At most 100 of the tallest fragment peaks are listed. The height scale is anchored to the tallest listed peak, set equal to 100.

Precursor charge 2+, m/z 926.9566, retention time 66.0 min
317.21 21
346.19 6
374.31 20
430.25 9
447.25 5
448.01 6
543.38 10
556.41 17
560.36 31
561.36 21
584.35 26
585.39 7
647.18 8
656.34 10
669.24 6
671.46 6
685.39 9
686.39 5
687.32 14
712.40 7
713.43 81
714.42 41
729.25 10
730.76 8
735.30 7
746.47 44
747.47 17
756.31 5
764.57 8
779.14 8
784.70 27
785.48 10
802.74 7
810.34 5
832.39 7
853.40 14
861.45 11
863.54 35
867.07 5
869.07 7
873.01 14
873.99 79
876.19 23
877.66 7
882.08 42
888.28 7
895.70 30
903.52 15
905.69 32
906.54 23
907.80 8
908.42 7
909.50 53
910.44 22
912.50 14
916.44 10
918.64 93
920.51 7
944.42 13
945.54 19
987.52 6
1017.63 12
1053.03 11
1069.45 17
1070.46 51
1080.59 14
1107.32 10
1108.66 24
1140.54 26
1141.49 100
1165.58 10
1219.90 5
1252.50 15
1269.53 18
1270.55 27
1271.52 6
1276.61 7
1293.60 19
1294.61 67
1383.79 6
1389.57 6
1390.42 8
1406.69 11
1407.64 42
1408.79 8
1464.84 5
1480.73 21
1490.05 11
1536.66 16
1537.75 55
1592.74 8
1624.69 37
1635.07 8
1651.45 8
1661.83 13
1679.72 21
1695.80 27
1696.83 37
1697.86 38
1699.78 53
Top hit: [TMT6plex]-SGPLEAC[Carbamidomethyl]YGELGQSR (99%)
Mods: a TMT 6/10/11-plex tag on the N-terminus and carbamidomethylation on C7
Calculated mass: 1851.8988 Da
Precursor error: -0.1 ppm
Share of listed intensity explained: 28%
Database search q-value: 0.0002
Taxon: Homo sapiens
Observed mass: 1851.899 Da
Order taken from the database: P3-L4, G9-E10, G12-R15
Annotated peaks:
317.21 → b1
346.19 → a2
374.31 → b2
430.25 → y4-NH3
447.25 → y4
543.38 → y5-NH3
556.41 → a4
560.36 → y5
584.35 → b4
585.39 → b4 13C
671.46 → y6-H2O
685.39 → a5
713.43 → b5
714.42 → b5 13C
746.47 → y7
747.47 → y7 13C
909.50 → y8
910.44 → y8 13C
944.42 → b7
1069.45 → y9
1140.54 → y10
1269.53 → y11
1276.61 → b10-NH3
1293.60 → b10
1406.69 → b11
1536.66 → y14
1661.83 → b14-NH3

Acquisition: Sample origin: Homo sapiens. Sample details: fraction: 17. The proteins were cleaved with trypsin. The fragmentation method was CID, and the measurements were made on Orbitrap Fusion Lumos. Fragment tolerance: 0.5 m/z.